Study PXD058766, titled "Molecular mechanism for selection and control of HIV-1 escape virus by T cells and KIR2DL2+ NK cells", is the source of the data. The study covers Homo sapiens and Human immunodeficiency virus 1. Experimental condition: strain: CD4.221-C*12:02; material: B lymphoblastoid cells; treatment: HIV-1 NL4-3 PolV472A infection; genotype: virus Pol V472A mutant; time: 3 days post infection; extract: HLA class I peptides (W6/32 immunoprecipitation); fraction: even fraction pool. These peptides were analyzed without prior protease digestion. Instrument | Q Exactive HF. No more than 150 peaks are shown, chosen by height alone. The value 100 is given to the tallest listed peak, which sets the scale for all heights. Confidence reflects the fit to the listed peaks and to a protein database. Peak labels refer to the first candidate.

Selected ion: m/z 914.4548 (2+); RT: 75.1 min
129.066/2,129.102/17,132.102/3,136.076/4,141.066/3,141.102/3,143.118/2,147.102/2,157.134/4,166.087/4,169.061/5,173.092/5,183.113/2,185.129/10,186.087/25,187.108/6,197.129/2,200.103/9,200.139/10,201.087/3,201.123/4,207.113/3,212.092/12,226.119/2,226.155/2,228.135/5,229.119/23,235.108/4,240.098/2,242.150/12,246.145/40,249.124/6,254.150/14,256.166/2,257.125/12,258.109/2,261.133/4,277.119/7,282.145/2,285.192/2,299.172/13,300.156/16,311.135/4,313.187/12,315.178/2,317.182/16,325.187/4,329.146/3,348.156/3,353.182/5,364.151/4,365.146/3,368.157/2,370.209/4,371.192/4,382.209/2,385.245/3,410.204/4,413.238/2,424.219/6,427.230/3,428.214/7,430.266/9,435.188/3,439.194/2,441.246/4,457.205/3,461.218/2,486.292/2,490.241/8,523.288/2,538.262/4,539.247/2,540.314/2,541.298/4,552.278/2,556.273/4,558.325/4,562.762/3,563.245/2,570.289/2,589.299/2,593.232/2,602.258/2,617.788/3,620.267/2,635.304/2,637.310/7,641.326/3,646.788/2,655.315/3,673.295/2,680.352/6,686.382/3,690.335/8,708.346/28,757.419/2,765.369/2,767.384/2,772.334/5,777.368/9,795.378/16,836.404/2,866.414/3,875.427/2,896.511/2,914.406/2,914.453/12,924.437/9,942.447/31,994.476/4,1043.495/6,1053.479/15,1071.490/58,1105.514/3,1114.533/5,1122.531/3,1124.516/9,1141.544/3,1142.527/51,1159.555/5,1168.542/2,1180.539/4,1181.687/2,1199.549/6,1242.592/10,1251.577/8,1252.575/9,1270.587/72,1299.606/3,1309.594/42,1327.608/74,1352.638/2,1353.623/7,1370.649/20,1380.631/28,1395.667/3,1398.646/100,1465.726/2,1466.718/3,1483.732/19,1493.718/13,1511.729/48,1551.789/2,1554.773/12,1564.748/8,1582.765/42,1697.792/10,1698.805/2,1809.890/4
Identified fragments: 132.102 = y1 +I | 246.145 = y2 +N | 317.182 = y3 +A | 430.266 = y4 +L | 558.325 = y6 +GA | 686.382 = y7 +Q | 757.419 = y8 +A | 1551.789 = y15 | 277.119 = b2 +EF | 490.241 = b4 +GR | 637.310 = b5 +F | 708.346 = b6 +A | 795.378 = b7 +S | 942.447 = b8 +F | 1071.490 = b9 +E | 1142.527 = b10 +A | 1270.587 = b11 +Q | 1327.608 = b12 +G | 1398.646 = b13 +A | 1511.729 = b14 +L | 1582.765 = b15 +A | 228.135 = y2-H2O | 229.119 = y2-NH3 | 299.172 = y3-H2O | 300.156 = y3-NH3 | 413.238 = y4-NH3 | 541.298 = y6-NH3 | 690.335 = b6-H2O | 777.368 = b7-H2O | 924.437 = b8-H2O | 1053.479 = b9-H2O | 1124.516 = b10-H2O | 562.762 = b10-H2O++ | 1252.575 = b11-H2O | 1309.594 = b12-H2O | 1380.631 = b13-H2O | 1493.718 = b14-H2O | 1564.748 = b15-H2O | 249.124 = a2 | 680.352 = a6 | 767.384 = a7 | 1043.495 = a9 | 1114.533 = a10 | 1242.592 = a11 | 1299.606 = a12 | 1370.649 = a13 | 1483.732 = a14 | 1554.773 = a15 | 914.453 = parent++ | 129.066 = int GA | 157.134 = int AL-CO | 173.092 = int EA-CO | 185.129 = int AL | 186.087 = int QG | 200.103 = int AQ | 201.087 = int EA | 207.113 = int SF-CO | 235.108 = int SF | 242.150 = int GAL | 256.166 = int ALA | 257.125 = int AQG | 311.135 = int EAQ-H2O | 313.187 = int GALA | 329.146 = int EAQ | 348.156 = int FEA | 364.151 = int SFE | 370.209 = int QGAL | 435.188 = int ASFE
Best candidate: EFGRFASFEAQGALANI, probability 99%
Elemental formula: C83H122N22O25; Monoisotopic mass: 1826.8951 Da; Error: -0.1 ppm; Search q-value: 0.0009; Species: Homo sapiens; Precursor neutral mass: 1826.895 Da; Residues the ladder does not order: E1-F2, G3-R4